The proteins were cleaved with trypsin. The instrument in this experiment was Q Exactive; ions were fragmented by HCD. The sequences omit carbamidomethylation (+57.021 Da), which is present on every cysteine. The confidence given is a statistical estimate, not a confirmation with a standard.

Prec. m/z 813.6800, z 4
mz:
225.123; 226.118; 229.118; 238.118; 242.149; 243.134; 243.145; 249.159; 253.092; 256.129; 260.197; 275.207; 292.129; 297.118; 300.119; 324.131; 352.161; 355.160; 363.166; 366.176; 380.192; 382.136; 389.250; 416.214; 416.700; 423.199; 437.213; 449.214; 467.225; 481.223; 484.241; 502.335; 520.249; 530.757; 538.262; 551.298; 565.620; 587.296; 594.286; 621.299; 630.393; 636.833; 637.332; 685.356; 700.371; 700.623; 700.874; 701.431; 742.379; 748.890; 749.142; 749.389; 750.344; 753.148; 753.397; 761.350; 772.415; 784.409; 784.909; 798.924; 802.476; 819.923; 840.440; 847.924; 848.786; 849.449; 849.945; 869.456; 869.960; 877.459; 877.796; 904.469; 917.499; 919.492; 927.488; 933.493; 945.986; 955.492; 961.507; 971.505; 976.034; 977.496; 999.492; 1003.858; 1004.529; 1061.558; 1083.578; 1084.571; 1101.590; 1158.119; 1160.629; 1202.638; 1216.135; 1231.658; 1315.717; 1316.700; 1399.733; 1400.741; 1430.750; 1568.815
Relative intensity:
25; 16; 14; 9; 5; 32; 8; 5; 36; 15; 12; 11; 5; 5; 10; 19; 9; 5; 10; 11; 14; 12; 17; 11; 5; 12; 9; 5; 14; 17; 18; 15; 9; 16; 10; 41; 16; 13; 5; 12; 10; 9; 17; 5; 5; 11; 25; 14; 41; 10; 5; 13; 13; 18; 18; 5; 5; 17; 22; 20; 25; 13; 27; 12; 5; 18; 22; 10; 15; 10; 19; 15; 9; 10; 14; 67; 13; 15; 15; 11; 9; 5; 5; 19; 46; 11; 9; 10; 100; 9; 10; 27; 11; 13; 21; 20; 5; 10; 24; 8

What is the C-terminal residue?
Lysine, i.e. K.

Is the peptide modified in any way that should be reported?
The answer is no.

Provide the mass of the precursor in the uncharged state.
It is 3250.691 Da, since (m/z − 1.00728) × 4 gives that value.

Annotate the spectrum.
275.207 → y2 +KK
389.250 → y3 +N
502.335 → y4 +L
630.393 → y5 +Q
701.431 → y6 +A
802.476 → y7 +T
917.499 → y8 +D
1004.529 → y9 +S
1101.590 → y10 +P
551.298 → y10++
1202.638 → y11 +T
1315.717 → y12 +L
1430.750 → y13 +D
784.409 → y14++ +H
819.923 → y15++ +A
869.456 → y16++ +V
1158.119 → y21++
772.415 → y21+++
877.459 → y24+++ +SID
1399.733 → y26++ +PA
933.493 → y26+++
971.505 → y27+++ +N
1003.858 → y28+++ +P
753.148 → y28++++
243.134 → b2 +EL
1083.578 → y10-H2O
1084.571 → y10-NH3
225.123 → b2-H2O
748.890 → b14-H2O++
749.389 → b14-NH3++
798.924 → b15-NH3++
229.118 → internal ID
238.118 → internal PAS-H2O
242.149 → internal QL
243.145 → internal NK
253.092 → internal DH
256.129 → internal PAS
300.119 → internal PSD
324.131 → internal AHD
366.176 → internal IDH
380.192 → internal PNPA
382.136 → internal DHE
423.199 → internal VAHD
437.213 → internal AHDL
467.225 → internal HDLT
484.241 → internal PASID
621.299 → internal PASIDH
753.397 → y28++++ iso1
784.909 → y14++ iso1
869.960 → y16++ iso1
877.796 → y24+++ iso1

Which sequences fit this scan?
ELPNPASIDHEVIVVAHDLTPSDTAQLNKK (99%)